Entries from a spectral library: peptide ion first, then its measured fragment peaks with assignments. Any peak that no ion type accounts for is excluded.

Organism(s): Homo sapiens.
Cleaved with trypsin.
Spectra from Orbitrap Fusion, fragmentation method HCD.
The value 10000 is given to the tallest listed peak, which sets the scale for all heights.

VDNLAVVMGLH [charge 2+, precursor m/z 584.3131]
156.08 [8896] (y1),
215.10 [4043] (b2),
230.08 [1364] (internal-DN),
326.18 [3652] (y3),
329.14 [8691] (b3),
343.16 [1516] (internal-DNL),
457.22 [8604] (y4),
556.29 [7524] (y5),
655.36 [6416] (y6),
726.39 [10000] (y7),
953.52 [1360] (y9)
Assignment confidence: almost certain, 99%

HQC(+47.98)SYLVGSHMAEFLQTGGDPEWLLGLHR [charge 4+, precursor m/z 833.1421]
120.08 [1207] (F immonium),
159.09 [3574] (W immonium),
175.12 [1627] (y1),
199.11 [1068] (internal-PE-CO),
227.10 [2349] (internal-PE),
266.12 [2639] (b2),
312.18 [1313] (y2),
331.12 [1356] (internal-TGGD),
413.18 [1715] (internal-PEW),
417.12 [1454] (b3),
482.28 [7471] (y4),
486.14 [2477] (b4-H2O),
504.15 [5459] (b4),
560.82 [4514] (y9²⁺),
595.37 [8091] (y5),
639.22 [1948] (a5),
649.20 [4561] (b5-H2O),
667.22 [4036] (b5),
708.45 [6460] (y6),
780.29 [2949] (b6),
879.36 [3320] (b7),
894.53 [6909] (y7),
1023.58 [2181] (y8),
1120.63 [10000] (y9),
1292.68 [967] (y11),
1349.69 [2081] (y12),
1450.75 [1685] (y13)
Assignment confidence: highly likely, 90%